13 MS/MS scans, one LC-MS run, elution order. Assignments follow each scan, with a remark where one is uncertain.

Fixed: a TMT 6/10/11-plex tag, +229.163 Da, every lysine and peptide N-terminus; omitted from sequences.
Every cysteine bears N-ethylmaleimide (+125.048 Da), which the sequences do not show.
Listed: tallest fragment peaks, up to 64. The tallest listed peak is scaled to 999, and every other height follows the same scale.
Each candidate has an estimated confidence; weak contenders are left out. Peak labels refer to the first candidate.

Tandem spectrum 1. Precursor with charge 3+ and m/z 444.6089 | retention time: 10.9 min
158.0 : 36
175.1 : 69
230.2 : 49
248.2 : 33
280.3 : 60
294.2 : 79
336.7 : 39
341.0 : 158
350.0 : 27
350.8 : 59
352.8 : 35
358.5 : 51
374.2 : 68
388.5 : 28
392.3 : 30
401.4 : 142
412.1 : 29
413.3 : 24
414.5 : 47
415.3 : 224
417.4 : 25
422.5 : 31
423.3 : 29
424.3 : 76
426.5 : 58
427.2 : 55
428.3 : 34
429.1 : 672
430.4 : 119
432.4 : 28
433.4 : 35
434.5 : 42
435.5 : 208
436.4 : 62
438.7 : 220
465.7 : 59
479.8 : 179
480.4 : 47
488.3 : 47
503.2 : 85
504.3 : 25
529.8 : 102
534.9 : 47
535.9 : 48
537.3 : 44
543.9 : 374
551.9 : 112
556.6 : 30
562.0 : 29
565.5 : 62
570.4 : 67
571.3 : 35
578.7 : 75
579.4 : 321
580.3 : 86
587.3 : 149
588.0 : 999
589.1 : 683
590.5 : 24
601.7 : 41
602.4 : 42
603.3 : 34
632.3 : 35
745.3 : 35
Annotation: 543.9 b5 2+, 579.4 b6 2+, 415.3 b3 2+, 438.7 p-H2O 3+, 479.8 b4 2+, 587.3 b1, 503.2 y4, 175.1 y1, 374.2 y3, 632.3 y5, 745.3 y6, 504.3 y4 iso1
Likeliest peptide: KLEEQAR
Match probability: 90%

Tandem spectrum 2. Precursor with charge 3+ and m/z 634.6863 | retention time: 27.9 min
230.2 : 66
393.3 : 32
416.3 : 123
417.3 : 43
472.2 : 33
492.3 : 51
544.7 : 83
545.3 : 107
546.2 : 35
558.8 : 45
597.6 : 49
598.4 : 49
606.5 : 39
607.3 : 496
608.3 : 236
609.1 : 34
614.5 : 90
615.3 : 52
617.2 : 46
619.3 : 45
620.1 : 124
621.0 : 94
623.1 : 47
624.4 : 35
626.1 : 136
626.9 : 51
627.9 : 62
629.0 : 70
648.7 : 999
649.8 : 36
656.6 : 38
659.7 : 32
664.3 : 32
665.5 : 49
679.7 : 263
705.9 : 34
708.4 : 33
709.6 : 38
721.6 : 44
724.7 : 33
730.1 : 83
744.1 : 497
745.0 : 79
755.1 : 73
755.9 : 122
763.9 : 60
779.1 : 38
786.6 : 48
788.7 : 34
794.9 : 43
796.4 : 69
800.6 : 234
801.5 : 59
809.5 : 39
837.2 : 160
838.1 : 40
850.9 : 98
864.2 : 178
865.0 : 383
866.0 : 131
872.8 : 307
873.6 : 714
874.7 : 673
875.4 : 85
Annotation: 648.7 y8 2+, 744.1 b8 2+, 607.3 b3, 679.7 b7 2+, 608.3 b3 iso1, 800.6 b9 2+, 416.3 y3, 755.9 y10 2+, 545.3 y4, 492.3 b2, 417.3 y3 iso1, 546.2 y4 iso1, 705.9 y9 2+, 708.4 b4, 393.3 b1
Likeliest peptide: YVDTYKEELQR
Match probability: 95%

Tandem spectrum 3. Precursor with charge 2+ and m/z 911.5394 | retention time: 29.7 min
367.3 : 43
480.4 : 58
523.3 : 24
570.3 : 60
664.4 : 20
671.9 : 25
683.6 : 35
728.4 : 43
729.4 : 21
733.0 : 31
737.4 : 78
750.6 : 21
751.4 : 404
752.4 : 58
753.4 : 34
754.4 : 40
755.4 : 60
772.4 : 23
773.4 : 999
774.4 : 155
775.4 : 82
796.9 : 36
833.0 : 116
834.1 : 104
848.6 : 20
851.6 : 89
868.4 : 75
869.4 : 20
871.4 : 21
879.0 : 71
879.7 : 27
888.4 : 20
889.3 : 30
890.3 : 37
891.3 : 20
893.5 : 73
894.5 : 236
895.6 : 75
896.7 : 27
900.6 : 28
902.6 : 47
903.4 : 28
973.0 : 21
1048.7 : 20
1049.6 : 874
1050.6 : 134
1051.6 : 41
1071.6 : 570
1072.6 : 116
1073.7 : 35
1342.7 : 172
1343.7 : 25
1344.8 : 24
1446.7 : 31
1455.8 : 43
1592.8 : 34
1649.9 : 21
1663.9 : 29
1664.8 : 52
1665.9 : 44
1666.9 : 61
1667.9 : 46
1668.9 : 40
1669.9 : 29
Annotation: nothing assigned
Likeliest peptide: no peptide assigned

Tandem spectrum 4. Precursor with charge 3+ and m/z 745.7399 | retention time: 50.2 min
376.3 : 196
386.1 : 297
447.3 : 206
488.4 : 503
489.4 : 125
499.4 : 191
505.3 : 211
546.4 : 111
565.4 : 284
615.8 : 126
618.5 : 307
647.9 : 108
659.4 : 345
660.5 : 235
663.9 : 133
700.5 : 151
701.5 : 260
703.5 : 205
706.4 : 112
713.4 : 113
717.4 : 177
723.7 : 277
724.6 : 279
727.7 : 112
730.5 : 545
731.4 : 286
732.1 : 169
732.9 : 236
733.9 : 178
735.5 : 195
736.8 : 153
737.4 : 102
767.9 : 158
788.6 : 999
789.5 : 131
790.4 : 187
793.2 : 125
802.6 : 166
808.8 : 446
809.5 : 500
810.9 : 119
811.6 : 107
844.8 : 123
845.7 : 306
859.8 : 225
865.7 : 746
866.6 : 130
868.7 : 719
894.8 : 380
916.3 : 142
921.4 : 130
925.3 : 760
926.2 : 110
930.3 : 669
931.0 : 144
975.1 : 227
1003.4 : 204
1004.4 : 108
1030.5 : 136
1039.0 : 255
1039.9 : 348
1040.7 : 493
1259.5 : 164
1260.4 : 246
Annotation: nothing assigned
Likeliest peptide: no reliable match

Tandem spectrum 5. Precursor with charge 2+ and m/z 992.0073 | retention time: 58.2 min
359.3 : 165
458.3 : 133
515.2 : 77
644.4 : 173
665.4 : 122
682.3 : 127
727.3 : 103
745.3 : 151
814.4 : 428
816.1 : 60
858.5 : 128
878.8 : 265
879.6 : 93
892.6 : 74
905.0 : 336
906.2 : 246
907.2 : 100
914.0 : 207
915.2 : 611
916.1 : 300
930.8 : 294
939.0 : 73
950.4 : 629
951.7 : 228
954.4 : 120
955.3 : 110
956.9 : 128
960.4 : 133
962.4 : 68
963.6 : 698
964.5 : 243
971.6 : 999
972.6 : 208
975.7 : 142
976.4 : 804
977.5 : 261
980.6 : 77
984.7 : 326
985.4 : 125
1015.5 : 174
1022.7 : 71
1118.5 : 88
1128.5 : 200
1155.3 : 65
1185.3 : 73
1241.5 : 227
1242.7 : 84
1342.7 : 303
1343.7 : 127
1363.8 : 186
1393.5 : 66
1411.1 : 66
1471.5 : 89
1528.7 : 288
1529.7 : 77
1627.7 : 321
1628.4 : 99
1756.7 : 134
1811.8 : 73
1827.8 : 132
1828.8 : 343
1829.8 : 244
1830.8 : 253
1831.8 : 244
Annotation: nothing assigned
Likeliest peptide: no reliable match

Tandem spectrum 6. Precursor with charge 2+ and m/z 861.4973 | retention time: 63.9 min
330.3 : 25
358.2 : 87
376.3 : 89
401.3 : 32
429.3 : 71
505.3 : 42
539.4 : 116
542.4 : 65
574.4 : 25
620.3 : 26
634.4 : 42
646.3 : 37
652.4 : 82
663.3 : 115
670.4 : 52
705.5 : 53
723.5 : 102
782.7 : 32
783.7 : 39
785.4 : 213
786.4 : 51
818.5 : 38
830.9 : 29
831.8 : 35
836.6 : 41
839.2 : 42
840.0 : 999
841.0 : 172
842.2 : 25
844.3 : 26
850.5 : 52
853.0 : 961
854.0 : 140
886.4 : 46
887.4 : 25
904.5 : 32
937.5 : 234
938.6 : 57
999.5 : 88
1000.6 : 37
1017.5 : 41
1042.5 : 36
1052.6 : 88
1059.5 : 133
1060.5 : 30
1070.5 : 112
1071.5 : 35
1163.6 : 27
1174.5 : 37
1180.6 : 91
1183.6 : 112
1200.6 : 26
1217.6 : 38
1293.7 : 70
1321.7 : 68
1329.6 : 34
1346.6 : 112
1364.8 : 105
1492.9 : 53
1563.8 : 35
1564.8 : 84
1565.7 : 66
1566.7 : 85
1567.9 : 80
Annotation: nothing assigned
Likeliest peptide: unassigned

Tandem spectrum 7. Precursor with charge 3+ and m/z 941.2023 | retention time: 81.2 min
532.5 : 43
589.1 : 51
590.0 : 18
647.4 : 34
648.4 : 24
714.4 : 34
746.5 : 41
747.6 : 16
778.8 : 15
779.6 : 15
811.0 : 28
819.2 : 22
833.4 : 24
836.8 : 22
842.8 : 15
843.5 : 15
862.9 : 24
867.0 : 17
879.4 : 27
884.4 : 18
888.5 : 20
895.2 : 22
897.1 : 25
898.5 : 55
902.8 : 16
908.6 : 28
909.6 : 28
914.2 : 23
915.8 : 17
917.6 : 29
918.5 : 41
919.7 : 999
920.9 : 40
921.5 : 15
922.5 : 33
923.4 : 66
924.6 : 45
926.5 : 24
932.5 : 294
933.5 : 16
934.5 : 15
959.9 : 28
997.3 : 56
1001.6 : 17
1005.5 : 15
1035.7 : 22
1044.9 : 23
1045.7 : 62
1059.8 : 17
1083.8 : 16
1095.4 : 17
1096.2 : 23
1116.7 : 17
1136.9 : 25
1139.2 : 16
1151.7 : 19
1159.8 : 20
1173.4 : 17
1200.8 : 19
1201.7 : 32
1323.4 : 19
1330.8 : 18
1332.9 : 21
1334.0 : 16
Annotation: nothing assigned
Likeliest peptide: not identified

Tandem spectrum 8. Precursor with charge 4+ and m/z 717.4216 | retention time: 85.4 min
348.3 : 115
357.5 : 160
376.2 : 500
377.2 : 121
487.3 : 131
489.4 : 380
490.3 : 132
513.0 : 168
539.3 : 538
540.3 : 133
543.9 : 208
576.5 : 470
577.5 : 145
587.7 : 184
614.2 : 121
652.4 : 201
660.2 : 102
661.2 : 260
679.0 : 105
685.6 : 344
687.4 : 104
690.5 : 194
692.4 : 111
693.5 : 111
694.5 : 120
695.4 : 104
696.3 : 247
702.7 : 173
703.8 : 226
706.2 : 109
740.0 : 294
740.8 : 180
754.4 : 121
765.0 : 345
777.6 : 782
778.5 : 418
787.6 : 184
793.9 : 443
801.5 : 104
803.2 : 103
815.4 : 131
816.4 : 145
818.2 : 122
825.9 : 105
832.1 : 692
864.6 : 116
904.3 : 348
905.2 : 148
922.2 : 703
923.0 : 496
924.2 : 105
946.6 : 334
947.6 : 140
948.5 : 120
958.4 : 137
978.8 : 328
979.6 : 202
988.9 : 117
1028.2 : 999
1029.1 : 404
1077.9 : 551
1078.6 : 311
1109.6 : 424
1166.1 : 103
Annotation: 1028.2 b14 2+, 922.2 b12 2+, 1077.9 b15 2+, 376.2 y1, 576.5 y3, 489.4 y2, 978.8 b13 2+, 696.3 y4-NH3, 513.0 y7 2+, 577.5 y3 iso1, 490.3 y2 iso1, 377.2 y1 iso1, 864.6 b11 2+, 693.5 b8 2+, 687.4 a4
Likeliest peptide: ELENALEKNEVDLVVHSLK
Match probability: 90%

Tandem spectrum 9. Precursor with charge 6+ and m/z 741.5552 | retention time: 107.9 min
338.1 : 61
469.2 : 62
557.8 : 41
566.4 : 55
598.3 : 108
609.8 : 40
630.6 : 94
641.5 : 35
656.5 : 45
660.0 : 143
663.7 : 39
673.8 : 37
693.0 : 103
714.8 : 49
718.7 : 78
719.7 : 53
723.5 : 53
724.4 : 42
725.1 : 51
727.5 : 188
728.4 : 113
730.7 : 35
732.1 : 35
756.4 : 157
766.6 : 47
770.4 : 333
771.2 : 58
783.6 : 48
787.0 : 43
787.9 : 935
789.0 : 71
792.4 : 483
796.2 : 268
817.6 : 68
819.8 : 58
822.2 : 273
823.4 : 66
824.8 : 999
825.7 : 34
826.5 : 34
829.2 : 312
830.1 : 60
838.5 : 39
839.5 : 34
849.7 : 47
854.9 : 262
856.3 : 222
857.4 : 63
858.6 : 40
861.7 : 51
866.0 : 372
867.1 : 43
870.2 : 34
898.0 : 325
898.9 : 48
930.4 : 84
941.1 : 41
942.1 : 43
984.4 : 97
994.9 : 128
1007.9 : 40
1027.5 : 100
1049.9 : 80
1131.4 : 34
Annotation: nothing assigned
Likeliest peptide: no confident match

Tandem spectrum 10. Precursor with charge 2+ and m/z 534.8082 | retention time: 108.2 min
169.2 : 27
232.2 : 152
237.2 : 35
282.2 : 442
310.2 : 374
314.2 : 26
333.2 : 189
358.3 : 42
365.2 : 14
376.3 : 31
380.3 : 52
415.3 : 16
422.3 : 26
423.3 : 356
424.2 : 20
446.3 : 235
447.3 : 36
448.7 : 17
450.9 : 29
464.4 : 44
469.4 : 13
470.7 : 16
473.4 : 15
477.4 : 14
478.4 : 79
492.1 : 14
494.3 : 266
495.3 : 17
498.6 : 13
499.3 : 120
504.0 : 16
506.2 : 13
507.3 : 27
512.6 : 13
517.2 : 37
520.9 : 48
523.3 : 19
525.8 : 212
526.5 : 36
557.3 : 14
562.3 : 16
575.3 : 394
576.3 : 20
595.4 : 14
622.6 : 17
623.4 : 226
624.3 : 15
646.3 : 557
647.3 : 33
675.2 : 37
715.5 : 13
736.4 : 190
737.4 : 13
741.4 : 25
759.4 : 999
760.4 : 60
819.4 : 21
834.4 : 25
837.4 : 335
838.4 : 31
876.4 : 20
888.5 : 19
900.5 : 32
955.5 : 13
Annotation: nothing assigned
Likeliest peptide: no reliable match

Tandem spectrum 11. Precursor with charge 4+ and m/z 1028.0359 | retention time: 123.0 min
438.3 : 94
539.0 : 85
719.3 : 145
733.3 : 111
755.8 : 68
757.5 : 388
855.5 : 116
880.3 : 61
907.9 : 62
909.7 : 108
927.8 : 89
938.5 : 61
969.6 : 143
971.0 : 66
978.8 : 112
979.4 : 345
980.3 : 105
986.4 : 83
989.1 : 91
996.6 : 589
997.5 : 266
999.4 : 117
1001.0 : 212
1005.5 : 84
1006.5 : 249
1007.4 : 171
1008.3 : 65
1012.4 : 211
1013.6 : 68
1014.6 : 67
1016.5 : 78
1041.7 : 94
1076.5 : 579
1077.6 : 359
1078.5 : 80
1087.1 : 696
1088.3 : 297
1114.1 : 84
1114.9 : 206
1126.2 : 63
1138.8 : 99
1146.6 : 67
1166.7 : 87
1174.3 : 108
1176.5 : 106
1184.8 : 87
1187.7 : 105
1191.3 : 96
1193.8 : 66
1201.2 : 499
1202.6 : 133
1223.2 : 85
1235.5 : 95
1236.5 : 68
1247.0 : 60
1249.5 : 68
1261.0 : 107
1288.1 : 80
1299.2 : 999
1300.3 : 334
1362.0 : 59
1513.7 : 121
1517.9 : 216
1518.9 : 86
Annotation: nothing assigned
Likeliest peptide: no reliable match

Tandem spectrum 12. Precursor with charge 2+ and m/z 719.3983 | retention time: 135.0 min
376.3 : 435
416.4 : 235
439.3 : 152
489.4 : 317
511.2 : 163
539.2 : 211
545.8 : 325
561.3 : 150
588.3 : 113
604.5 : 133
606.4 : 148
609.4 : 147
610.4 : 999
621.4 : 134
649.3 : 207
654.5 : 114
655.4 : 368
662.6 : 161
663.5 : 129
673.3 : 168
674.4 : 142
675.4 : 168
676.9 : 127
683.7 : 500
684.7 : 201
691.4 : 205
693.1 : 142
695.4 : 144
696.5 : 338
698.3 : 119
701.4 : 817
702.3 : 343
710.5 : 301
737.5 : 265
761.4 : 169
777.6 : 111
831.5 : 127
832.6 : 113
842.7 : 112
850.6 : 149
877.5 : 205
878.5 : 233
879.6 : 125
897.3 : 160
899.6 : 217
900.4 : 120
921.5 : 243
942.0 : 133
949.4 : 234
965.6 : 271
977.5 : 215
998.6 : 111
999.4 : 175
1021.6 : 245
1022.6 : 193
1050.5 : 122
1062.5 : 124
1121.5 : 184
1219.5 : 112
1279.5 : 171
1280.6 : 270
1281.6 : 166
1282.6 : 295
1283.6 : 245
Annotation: nothing assigned
Likeliest peptide: unidentified

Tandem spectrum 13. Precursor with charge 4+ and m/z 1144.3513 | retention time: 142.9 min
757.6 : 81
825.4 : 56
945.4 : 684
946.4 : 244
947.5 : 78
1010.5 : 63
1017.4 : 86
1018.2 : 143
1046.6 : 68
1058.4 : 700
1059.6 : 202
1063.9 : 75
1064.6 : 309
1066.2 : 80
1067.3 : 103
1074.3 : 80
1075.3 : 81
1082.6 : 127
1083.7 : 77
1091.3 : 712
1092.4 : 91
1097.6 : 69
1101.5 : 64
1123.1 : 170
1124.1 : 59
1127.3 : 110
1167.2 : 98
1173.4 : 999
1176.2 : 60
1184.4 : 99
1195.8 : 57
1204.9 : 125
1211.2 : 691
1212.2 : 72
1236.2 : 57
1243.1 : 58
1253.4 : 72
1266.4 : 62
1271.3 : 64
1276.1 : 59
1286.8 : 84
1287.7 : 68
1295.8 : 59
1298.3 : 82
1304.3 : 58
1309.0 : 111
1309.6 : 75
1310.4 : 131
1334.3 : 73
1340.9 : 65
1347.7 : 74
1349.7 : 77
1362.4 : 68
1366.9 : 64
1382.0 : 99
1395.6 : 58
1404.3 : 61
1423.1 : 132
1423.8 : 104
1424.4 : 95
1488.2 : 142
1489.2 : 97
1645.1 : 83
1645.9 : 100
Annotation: 1058.4 y9, 945.4 y8, 946.4 y8 iso1, 1059.6 y9 iso1, 1488.2 b21 2+, 1423.1 b20 2+, 1286.8 y11, 1645.1 b24 2+, 757.6 b12 2+, 1074.3 b15 2+, 1287.7 y11 iso1, 1366.9 b19 2+, 1271.3 y21 2+
Likeliest peptide: SLELTLGQEQNAYKLECLDLENTVEVLPSESLQER
Match probability: 55%
Other contenders: another sequence or form (45%)

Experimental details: The origin of the sample is Mus musculus. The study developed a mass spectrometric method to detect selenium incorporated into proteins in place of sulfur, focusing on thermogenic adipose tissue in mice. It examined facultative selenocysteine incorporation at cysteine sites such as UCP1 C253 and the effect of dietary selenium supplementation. Peptides were produced with trypsin as the protease. Spectra from LTQ Orbitrap Velos, fragmentation method CID. Fragment tolerance: 0.5 m/z.